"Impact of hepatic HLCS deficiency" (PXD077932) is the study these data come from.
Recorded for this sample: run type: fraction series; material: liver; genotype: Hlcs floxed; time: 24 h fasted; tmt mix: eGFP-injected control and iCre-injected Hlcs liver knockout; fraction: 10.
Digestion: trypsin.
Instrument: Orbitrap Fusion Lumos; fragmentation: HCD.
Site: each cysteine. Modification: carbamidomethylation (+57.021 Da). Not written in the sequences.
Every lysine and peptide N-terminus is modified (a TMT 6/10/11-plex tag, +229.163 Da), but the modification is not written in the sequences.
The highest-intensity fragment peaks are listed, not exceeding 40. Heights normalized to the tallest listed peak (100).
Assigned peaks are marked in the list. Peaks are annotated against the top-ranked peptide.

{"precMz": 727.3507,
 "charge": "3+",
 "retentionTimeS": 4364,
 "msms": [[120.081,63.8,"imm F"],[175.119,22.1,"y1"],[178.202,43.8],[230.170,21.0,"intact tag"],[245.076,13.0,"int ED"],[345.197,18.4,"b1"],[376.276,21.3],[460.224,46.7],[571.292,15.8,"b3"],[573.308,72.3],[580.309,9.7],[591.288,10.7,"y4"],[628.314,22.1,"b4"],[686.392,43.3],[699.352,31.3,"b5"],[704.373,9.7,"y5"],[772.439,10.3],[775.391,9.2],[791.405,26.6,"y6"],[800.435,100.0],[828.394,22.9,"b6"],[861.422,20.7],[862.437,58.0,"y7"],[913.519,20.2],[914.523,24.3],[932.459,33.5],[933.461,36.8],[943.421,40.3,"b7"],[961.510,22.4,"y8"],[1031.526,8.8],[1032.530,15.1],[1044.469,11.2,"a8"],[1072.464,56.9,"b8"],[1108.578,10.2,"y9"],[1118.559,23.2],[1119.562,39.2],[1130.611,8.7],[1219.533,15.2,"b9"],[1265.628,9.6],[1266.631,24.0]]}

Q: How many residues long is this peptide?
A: Peptide length = 17 residues.

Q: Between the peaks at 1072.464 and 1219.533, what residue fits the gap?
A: The residue matching the gap of 147.069 is phenylalanine (F), residue mass 147.068.

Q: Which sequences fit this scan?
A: DPEGAEDEFVASIETWR (secure)

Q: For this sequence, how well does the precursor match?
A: m/z (calc) = 727.3497; error = +1.4 ppm.